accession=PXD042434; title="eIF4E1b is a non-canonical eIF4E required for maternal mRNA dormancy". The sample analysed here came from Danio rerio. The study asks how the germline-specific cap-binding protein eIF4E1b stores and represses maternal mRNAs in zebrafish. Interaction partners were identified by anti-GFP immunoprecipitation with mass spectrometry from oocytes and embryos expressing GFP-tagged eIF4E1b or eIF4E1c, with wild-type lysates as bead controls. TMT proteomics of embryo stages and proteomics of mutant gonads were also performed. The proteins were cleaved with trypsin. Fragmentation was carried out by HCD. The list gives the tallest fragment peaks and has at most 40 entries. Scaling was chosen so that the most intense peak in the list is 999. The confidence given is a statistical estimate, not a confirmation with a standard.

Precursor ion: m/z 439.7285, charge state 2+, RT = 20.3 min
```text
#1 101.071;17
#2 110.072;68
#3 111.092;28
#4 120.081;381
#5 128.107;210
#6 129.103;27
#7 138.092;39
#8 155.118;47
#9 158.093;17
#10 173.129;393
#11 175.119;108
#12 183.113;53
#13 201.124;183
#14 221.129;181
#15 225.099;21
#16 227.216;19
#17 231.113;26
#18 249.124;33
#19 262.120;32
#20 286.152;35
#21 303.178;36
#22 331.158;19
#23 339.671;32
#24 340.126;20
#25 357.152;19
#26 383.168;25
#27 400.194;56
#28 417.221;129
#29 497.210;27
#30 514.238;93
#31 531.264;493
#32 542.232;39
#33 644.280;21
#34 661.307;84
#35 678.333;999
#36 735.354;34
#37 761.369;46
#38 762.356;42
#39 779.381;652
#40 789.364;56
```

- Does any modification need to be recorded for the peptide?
  None to report.

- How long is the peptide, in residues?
  A total of 7 residues.

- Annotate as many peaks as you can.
  175.119 is y1 +R, 303.178 is y2 +Q, 417.221 is y3 +N, 531.264 is y4 +N, 678.333 is y5 +F, 339.671 is y5(2+), 779.381 is y6 +T, 201.124 is b2 +VT, 158.093 is y1-NH3, 286.152 is y2-NH3, 400.194 is y3-NH3, 514.238 is y4-NH3, 661.307 is y5-NH3, 331.158 is y5-NH3(2+), 761.369 is y6-H2O, 762.356 is y6-NH3, 183.113 is b2-H2O, 173.129 is a2, 221.129 is int TF-CO, 231.113 is int TF-H2O, 249.124 is int TF, 262.120 is int FN, 357.152 is int NNQ, 101.071 is Q immonium, 120.081 is F immonium

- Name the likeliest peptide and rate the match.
  VTFNNQR
Estimated confidence: 99%